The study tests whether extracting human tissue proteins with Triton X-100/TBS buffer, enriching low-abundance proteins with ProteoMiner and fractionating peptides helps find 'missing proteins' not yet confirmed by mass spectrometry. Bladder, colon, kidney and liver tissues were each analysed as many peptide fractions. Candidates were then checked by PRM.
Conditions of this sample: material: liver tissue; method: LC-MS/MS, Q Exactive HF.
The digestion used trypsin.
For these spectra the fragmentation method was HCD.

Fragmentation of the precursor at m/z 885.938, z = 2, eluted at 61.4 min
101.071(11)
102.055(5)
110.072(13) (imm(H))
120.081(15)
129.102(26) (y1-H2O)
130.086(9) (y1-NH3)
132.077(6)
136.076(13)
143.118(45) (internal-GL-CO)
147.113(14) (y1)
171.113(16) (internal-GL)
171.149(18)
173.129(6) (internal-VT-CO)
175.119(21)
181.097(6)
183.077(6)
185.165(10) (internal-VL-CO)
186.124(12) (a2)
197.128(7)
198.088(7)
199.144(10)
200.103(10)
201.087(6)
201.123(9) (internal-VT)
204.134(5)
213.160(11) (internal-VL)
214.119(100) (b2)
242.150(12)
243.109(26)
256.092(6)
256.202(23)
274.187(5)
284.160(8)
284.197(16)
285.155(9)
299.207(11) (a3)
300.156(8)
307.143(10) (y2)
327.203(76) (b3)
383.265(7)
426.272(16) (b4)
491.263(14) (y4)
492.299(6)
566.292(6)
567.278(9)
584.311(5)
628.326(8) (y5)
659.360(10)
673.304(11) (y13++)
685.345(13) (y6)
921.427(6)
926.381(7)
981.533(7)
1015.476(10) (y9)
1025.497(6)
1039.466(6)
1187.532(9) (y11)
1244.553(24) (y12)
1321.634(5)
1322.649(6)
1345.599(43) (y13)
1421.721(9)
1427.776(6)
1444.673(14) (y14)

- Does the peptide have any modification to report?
  Yes. On the peptide: carbamylation on the N-terminus, carbamidomethylation on C9 and carbamidomethylation on C16.

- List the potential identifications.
  (+43.01)-AVLVTGGDC(+57.02)GLGHALC(+57.02)K, 99%

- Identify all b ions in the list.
  b2, b3 and b4.

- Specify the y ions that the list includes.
  y1, y2, y4, y5, y6, y9, y11, y12, y13 and y14.